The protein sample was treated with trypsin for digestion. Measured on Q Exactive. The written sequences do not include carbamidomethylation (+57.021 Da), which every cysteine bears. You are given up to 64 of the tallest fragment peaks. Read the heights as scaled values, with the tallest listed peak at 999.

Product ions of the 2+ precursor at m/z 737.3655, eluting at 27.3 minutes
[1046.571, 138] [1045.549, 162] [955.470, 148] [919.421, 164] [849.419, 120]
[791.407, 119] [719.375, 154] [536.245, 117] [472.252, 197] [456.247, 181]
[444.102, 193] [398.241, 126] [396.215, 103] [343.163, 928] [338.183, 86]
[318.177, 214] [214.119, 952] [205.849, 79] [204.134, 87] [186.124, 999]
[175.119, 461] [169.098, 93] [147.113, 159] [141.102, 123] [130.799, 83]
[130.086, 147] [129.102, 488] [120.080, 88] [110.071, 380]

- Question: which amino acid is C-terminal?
  It is lysine (K).

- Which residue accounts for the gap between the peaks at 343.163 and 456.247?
  The interval measures 113.084 and matches leucine or isoleucine (L/I), residue mass 113.084.

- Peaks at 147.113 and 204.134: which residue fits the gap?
  The interval measures 57.021 and matches glycine (G), residue mass 57.021.

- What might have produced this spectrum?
    NVEIVHM(ox)VAM(ox)GGGK: 0.99

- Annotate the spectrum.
  147.113 y1, 204.134 y2, 318.177 y4, 536.245 y6, 919.421 y9, 214.119 b2, 343.163 b3, 456.247 b4, 129.102 y1-H2O, 130.086 y1-NH3, 472.252 y6-CH4SO, 186.124 a2, 110.071 immonium H